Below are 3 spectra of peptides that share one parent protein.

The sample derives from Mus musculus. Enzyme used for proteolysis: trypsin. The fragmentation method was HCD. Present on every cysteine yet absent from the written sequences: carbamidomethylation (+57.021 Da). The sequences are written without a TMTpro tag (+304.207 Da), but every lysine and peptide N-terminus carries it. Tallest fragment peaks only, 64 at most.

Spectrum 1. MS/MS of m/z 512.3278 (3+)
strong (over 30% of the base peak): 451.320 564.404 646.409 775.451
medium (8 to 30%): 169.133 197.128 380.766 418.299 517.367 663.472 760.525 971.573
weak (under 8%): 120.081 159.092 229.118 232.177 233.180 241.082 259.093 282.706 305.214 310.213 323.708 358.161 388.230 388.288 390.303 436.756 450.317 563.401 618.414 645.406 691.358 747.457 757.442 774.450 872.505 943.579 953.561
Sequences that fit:
- IVEEPVLK - 0.99
Fragment ions: b4 775.451, y2 564.404, y1 451.320, b3 646.409, int PV-CO 169.133, b2 517.367, b1 418.299, int PV 197.128, y3 663.472, y4 760.525, b6 971.573, y4^2 380.766, a4 747.457, int EE 259.093, a1 390.303, intact tag 305.214, b4-H2O 757.442, int EE-H2O 241.082, y2^2 282.706, a3 618.414, int PVL 310.213, b5 872.505, int VE 229.118, b6-H2O 953.561, a6 943.579, int VEE 358.161

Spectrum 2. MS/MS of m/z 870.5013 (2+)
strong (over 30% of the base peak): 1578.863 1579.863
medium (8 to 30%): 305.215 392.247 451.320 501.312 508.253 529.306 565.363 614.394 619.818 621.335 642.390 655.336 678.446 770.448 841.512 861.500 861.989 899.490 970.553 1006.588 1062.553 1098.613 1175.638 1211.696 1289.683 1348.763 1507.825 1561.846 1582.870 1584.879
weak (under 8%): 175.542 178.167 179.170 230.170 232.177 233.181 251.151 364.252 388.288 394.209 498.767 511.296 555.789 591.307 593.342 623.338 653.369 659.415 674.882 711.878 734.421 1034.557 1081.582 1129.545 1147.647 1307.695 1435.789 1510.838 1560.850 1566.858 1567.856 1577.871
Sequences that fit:
- SHLQEYLNK - 0.99
Fragment ions: b5 899.490, b3 642.390, b2 529.306, b6 1062.553, b4 770.448, y2 565.363, y1 451.320, y4 841.512, y6 1098.613, y3 678.446, b8 1289.683, y5 970.553, b1 392.247, b7 1175.638, y7 1211.696, intact tag 305.215, p-NH3^2 861.989, a2 501.312, p-H2O^2 861.500, a3 614.394, y8 1348.763, int HLQE 508.253, y6-NH3 1081.582, b2-H2O 511.296, y8^2 674.882, a1 364.252, a6 1034.557, a7 1147.647, int HL 251.151

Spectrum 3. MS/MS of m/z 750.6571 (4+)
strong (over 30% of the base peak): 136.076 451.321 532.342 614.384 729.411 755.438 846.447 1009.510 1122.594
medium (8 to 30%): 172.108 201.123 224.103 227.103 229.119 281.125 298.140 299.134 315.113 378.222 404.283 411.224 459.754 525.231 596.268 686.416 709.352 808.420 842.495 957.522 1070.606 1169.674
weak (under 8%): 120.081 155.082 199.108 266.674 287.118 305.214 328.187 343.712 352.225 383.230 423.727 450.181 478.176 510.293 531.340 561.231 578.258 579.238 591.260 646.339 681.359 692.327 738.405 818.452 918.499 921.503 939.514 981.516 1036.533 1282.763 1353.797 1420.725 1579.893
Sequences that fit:
- VQPGCYLPSNPEAIVLDIDYK - 0.99
Fragment ions: b2 532.342, imm(Y) 136.076, y3 729.411, y1 451.321, y2 614.384, b7 1122.594, b5 846.447, b6 1009.510, y5 957.522, y6 1070.606, b4 686.416, b1 404.283, int PSNPEA 596.268, int PEA 298.140, y4 842.495, y7 1169.674, int PSN 299.134, int PE 227.103, int PSNPE 525.231, int PGC 315.113, int PSN-H2O 281.125, int LD-CO 201.123, int LD 229.119, int PEAI 411.224, b10 1420.725, y14^2 939.514, int PEAIV 510.293, a6 981.516, int VLD 328.187, y8 1282.763, intact tag 305.214, int PG 155.082, y11 1579.893, y9 1353.797, a5 818.452, int PGCY 478.176, int PE-CO 199.108, int PGCYL 591.260

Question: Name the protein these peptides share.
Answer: Phosphatidylinositol 4-kinase alpha (Pi4ka, E9Q3L2).